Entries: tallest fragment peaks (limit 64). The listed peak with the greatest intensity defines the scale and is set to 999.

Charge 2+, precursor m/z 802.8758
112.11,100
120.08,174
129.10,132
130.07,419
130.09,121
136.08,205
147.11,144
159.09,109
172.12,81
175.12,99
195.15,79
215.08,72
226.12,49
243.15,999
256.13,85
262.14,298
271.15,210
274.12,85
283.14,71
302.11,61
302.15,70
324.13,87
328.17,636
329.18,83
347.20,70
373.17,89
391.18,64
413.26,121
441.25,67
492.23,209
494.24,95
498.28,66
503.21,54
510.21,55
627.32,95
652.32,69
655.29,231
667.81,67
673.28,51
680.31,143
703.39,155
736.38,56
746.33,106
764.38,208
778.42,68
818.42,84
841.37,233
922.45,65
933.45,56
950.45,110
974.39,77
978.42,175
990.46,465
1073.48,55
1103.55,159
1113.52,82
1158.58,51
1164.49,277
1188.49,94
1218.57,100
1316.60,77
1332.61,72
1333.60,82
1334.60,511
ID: [Delta:H(2)C(2)]-LMGLGEHWYTEDK
Confidence in the match: uncertain
Neutral mass: 1603.737 Da
Ion assignments: 112.11 a1, 129.10 y1-H2O, 130.09 y1-NH3, 136.08 Y immonium, 147.11 y1, 159.09 W immonium, 243.15 a2, 262.14 y2, 271.15 b2, 302.15 internal MGL, 324.13 internal GEH, 328.17 b3, 373.17 y3-H2O, 391.18 y3, 413.26 a4, 441.25 b4, 492.23 y4, 498.28 b5, 510.21 internal GEHW, 627.32 b6, 655.29 y5, 667.81 y11^2+, 736.38 a7, 764.38 b7, 841.37 y6, 950.45 b8, 978.42 y7, 1113.52 b9, 1164.49 y9, 1316.60 y11-H2O, 1334.60 y11

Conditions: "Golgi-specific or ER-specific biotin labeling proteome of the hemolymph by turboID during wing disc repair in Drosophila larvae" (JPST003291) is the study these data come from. Material from Drosophila melanogaster was analysed. Sample conditions: material: larval hemolymph; genotype: fat body Mgat2-V5-TurboID (Golgi-targeted); treatment: wing disc ablation. Protease: trypsin. Instrument = Q Exactive; fragmentation = HCD.